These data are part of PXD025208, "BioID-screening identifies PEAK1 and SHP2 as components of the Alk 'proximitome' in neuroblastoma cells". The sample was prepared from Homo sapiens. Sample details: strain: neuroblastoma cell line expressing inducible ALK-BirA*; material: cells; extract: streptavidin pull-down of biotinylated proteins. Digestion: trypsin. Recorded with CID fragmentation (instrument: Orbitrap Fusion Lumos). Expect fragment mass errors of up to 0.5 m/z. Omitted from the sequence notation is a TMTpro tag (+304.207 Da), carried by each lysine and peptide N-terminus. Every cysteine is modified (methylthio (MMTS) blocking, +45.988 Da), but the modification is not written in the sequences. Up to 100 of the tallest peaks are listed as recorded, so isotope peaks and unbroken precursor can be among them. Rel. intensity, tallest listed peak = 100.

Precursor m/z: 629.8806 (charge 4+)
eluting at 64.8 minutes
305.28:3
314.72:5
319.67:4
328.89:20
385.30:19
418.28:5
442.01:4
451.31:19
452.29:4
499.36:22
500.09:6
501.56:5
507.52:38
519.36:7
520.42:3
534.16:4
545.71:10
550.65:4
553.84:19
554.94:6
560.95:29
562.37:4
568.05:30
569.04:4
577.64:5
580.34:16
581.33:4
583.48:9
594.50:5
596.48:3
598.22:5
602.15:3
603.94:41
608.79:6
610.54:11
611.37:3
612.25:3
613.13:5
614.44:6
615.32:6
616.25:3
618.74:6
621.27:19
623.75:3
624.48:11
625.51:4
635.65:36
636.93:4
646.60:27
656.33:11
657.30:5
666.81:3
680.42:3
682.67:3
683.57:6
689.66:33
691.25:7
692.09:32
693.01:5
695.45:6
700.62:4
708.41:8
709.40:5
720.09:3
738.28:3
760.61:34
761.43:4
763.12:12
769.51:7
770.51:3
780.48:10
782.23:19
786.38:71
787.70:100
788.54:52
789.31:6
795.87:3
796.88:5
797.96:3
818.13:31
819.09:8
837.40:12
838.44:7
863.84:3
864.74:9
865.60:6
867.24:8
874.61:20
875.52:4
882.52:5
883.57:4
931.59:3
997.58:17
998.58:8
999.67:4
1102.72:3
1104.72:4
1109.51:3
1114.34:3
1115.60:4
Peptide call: LTHLIDHLKEQEK
Conf.: confident, 99%
PTMs: only the fixed ones | Precursor mass error: -0.4 ppm | Matched intensity: 53% | Backbone bonds with an ion: 12 of 12 | Protein: Pericentriolar material 1 protein (PCM1, Q15154) | Residues: 239-251 | Species: Homo sapiens | Precursor neutral mass: 2515.493 Da | Order taken from the database: none
Labelled peaks: 603.94 is b10^3+, 507.52 is y7^3+, 635.65 is y5^2+, 760.61 is y7^2+, 689.66 is b12^3+, 692.09 is y6^2+, 818.13 is y8^2+, 568.05 is b7^2+, 560.95 is b9^3+, 646.60 is b11^3+, 499.36 is b6^2+, 328.89 is b3^2+, 874.61 is y9^2+, 621.27 is y10^3+, 451.31 is y1, 385.30 is b4^2+, 997.58 is b6, 580.34 is y2, 837.40 is y4, 624.48 is b8^2+, 656.33 is b3, 545.71 is y8^3+, 583.48 is y9^3+, 998.58 is b6 isotope, 708.41 is y3, 838.44 is y4 isotope, 769.51 is b4, 519.36 is b2, 882.52 is b5, 418.28 is b1, 709.40 is y3 isotope, 657.30 is b3 isotope, 581.33 is y2 isotope, 883.57 is b5 isotope, 452.29 is y1 isotope, 770.51 is b4 isotope, 520.42 is b2 isotope